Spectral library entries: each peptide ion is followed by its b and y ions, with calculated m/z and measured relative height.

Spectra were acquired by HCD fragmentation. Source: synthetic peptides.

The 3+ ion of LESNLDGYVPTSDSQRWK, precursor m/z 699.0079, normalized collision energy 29
147.11[9] <y(1)>
243.13[54] <b(2)>
330.17[8] <b(3)>
333.19[2] <y(2)>
444.21[6] <b(4)>
453.73[3] <y(7)++>
504.25[2] <y(8)++>
552.78[69] <y(9)++>
557.29[7] <b(5)>
602.31[18] <y(10)++>
617.35[3] <y(4)>
672.32[3] <b(6)>
683.84[5] <y(11)++>
704.38[12] <y(5)>
712.35[42] <y(12)++>
729.34[4] <b(7)>
769.87[50] <y(13)++>
819.41[4] <y(6)>
826.41[22] <y(14)++>
883.43[14] <y(15)++>
906.44[10] <y(7)>
926.94[59] <y(16)++>
991.47[20] <b(9)>
1007.49[10] <y(8)>
1088.53[2] <b(10)>
1104.54[100] <y(9)>
1203.61[9] <y(10)>
1538.72[2] <y(13)>

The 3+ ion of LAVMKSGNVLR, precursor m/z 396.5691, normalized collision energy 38
175.12[22] <y(1)>
185.13[11] <b(2)>
288.20[6] <y(2)>
387.24[6] <y(7)++>
387.27[2] <y(3)>
452.76[2] <y(8)++>
501.31[3] <y(4)>
558.34[20] <y(5)>
645.37[100] <y(6)>
773.46[39] <y(7)>
904.50[19] <y(8)>

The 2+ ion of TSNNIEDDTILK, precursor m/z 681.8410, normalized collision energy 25
147.11[11] <y(1)>
189.09[12] <b(2)>
260.20[13] <y(2)>
303.13[3] <b(3)>
373.28[3] <y(3)>
417.17[19] <b(4)>
474.33[5] <y(4)>
530.26[21] <b(5)>
530.78[1] <y(9)++>
587.80[14] <y(10)++>
589.36[7] <y(5)>
631.32[5] <y(11)++>
659.30[2] <b(6)>
704.38[21] <y(6)>
833.43[100] <y(7)>
946.51[28] <y(8)>
1060.55[17] <y(9)>
1103.49[1] <b(10)>
1174.59[13] <y(10)>
1216.57[1] <b(11)>
1261.63[1] <y(11)>

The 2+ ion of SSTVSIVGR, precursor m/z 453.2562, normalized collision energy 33
175.07[6] <b(2)>
175.12[23] <y(1)>
232.14[8] <y(2)>
276.12[3] <b(3)>
331.21[18] <y(3)>
444.29[15] <y(4)>
531.32[100] <y(5)>
630.39[33] <y(6)>
731.44[22] <y(7)>
818.47[2] <y(8)>